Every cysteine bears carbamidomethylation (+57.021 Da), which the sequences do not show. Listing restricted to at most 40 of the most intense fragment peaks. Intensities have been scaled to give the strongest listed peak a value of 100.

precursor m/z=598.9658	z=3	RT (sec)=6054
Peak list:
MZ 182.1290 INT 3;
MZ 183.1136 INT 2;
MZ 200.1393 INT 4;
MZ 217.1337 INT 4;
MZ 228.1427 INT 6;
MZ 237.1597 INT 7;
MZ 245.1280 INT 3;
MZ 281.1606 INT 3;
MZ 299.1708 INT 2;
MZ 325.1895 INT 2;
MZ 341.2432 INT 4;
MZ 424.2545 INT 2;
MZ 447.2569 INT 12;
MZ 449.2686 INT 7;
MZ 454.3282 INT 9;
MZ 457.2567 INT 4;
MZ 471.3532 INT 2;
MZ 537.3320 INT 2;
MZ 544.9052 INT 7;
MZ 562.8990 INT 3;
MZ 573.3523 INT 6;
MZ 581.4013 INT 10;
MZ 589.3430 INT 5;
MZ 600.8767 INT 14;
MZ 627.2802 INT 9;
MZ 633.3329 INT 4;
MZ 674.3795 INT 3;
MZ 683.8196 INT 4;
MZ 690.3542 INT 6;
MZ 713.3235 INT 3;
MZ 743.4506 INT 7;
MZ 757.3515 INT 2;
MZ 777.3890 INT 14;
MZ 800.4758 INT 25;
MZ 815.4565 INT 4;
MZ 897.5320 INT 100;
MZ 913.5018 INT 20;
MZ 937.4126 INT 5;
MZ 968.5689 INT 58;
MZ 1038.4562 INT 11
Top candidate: LAPFLSQTSHNFW[+31.9898]SK - doubtful
Observed mass: 1793.876 Da
Fragment annotation:
y8	1038.46
y10²⁺	627.28
y7	937.41
y11²⁺	683.82
y5	713.32
y12²⁺	757.35

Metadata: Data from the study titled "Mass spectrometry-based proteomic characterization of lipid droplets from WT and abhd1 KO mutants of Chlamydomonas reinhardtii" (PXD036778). organism=Chlamydomonas reinhardtii. Experimental condition: material: isolated lipid droplets; treatment: nitrogen starvation; genotype: abhd1-1 knockout. Cleaved with trypsin. Mass spectrometer: Q Exactive HF.